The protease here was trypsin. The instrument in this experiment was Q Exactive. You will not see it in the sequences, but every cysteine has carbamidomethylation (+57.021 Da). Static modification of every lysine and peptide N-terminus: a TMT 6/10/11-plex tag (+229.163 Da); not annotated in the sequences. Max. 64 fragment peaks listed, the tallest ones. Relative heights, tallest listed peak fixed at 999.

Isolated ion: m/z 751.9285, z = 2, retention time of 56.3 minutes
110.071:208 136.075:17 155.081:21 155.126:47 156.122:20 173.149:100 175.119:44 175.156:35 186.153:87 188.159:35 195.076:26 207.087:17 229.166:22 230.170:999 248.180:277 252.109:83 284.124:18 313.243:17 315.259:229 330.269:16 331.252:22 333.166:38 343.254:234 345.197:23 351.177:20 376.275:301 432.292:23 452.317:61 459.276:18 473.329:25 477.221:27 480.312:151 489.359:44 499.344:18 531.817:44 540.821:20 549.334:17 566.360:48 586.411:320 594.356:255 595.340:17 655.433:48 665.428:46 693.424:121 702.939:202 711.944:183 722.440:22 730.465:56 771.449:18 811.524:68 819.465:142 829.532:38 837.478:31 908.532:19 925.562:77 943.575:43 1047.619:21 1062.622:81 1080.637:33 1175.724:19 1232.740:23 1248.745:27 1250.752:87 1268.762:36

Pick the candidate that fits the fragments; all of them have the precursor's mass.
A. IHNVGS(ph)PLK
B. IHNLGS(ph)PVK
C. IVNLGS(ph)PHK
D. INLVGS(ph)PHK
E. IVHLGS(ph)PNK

Answer: A

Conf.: 0.99
Peak annotations:
* 376.275 = y1
* 489.359 = y2
* 586.411 = y3
* 343.254 = b1
* 480.312 = b2
* 594.356 = b3
* 693.424 = b4
* 655.433 = y4-H3PO4
* 811.524 = y6-H3PO4
* 925.562 = y7-H3PO4
* 1062.622 = y8-H3PO4
* 531.817 = y8-H3PO4²⁺
* 819.465 = b6-H3PO4
* 315.259 = a1
* 452.317 = a2
* 566.360 = a3
* 665.428 = a4
* 702.939 = prec-H3PO4²⁺
* 252.109 = int(HN)
* 351.177 = int(HNV)
* 110.071 = imm. H
* 230.170 = tag ion